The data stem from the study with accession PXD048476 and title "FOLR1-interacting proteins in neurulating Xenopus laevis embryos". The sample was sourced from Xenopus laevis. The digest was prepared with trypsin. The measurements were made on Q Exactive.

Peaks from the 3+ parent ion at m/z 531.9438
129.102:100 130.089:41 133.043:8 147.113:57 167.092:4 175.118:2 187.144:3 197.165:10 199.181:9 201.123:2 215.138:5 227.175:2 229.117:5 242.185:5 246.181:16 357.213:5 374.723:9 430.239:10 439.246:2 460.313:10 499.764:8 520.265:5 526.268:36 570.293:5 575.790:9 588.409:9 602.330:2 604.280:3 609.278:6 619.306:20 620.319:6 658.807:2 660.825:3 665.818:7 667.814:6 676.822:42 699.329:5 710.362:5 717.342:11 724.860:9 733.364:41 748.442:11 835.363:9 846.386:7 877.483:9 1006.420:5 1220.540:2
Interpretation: KLDSGSEEC(cam)KTLVK, near certain
Chemical formula: C66H116N18O25S
Monoisotopic mass: 1592.8080 Da
Precursor error: +1.0 ppm
Cleavages seen: 10 of 13
Precursor neutral mass: 1592.810 Da
Residues whose order the peaks leave open: G5-E7, T11-L12
Marked peaks:
129.102 100 y1-H2O
130.089 41 none
133.043 8 C(cam) immonium
147.113 57 y1
167.092 4 none
175.118 2 none
187.144 3 int TL-CO
197.165 10 none
199.181 9 none
201.123 2 int LD-CO
215.138 5 int TL
227.175 2 none
229.117 5 int LD
242.185 5 b2
246.181 16 y2
357.213 5 b3
374.723 9 y6++
430.239 10 y7-H2O++
439.246 2 y7++
460.313 10 y4
499.764 8 none
520.265 5 none
526.268 36 precursor-NH3+++
570.293 5 b6-H2O
575.790 9 y10++
588.409 9 y5
602.330 2 none
604.280 3 none
609.278 6 b11-H2O++
619.306 20 y11++
620.319 6 none
658.807 2 none
660.825 3 none
665.818 7 b12-H2O++
667.814 6 y12-H2O++
676.822 42 y12++
699.329 5 b7-H2O
710.362 5 none
717.342 11 b7
724.860 9 none
733.364 41 y13++
748.442 11 y6
835.363 9 none
846.386 7 b8
877.483 9 y7
1006.420 5 b9
1220.540 2 none